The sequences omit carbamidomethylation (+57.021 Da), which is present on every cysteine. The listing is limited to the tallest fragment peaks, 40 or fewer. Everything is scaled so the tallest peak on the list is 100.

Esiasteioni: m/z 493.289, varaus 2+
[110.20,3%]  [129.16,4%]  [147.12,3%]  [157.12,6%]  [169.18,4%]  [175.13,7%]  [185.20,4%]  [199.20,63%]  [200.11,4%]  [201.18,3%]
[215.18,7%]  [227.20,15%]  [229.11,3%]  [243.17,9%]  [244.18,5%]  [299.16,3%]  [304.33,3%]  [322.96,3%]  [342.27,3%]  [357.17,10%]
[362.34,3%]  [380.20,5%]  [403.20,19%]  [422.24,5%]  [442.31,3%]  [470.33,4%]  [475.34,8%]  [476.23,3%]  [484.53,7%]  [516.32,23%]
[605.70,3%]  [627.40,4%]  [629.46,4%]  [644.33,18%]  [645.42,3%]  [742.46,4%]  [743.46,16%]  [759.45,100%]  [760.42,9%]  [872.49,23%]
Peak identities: y(1) +R = 175.13, y(3) +VE = 403.20, y(4) +L = 516.32, y(5) +Q = 644.33, y(6) +D = 759.45, y(6)²⁺ = 380.20, y(7) +I = 872.49, b(2) +II = 227.20, b(3) +D = 342.27, b(4) +Q = 470.33, y(1)-H2O = 157.12, y(5)-NH3 = 627.40, y(6)-NH3 = 742.46, a(2) = 199.20, a(4) = 442.31, y(5) isotope = 645.42, y(6) isotope = 760.42
Match: IIDQLVER
Probability correct: 99%
Mods: none
Chemical formula: C43H76N12O14
Bond coverage: 6 of 7
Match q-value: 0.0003
Precursor neutral mass: 984.563 Da
Stretches of unproven order: V6-E7

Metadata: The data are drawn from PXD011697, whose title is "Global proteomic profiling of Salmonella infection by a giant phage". Biological source: Salmonella phage SPN3US. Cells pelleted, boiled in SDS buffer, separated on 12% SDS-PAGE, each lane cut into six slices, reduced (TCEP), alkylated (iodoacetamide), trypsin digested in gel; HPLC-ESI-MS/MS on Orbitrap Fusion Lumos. Experimental condition: material: cells; medium: M9CA medium with glucose. The digesting enzyme was trypsin. Acquired on Orbitrap Fusion Lumos. Fragment m/z values are accurate only to about 0.5.